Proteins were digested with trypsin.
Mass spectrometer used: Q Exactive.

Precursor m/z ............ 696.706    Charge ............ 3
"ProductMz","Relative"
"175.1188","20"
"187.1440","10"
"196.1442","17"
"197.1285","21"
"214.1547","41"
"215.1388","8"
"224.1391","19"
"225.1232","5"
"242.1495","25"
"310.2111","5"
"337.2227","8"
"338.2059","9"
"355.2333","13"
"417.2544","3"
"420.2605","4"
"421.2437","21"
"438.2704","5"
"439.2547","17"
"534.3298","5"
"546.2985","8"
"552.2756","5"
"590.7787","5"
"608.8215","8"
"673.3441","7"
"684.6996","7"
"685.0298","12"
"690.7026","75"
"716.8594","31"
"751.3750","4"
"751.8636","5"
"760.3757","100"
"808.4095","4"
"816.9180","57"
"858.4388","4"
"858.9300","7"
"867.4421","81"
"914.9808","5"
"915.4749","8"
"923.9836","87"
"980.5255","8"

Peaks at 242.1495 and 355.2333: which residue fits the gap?
Subtraction gives 113.0838, which matches the residue mass of leucine or isoleucine (L/I) (113.0841).

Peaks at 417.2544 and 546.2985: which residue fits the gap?
It works out to 129.0441, which fits glutamate (E) (residue mass 129.0426).

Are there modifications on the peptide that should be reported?
Nope.

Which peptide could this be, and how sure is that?
QLLTLSSELSQARDENKR
Est. probability: 99%

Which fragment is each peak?
y1 = 175.1188 | y3 = 417.2544 | y4 = 546.2985 | y9++ = 552.2756 | y10++ = 608.8215 | y11++ = 673.3441 | y12++ = 716.8594 | y13++ = 760.3757 | y14++ = 816.9180 | y15++ = 867.4421 | y16++ = 923.9836 | y17++ = 980.5255 | b2 = 242.1495 | b3 = 355.2333 | y13-H2O++ = 751.3750 | y13-NH3++ = 751.8636 | y14-NH3++ = 808.4095 | y15-H2O++ = 858.4388 | y15-NH3++ = 858.9300 | y16-H2O++ = 914.9808 | y16-NH3++ = 915.4749 | b2-H2O = 224.1391 | b2-NH3 = 225.1232 | b3-H2O = 337.2227 | b3-NH3 = 338.2059 | b4-H2O = 438.2704 | b4-NH3 = 439.2547 | a2 = 214.1547 | parent-H2O+++ = 690.7026 | LT-CO internal = 187.1440 | LT-H2O internal = 197.1285 | LT internal = 215.1388

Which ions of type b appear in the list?
b2 and b3.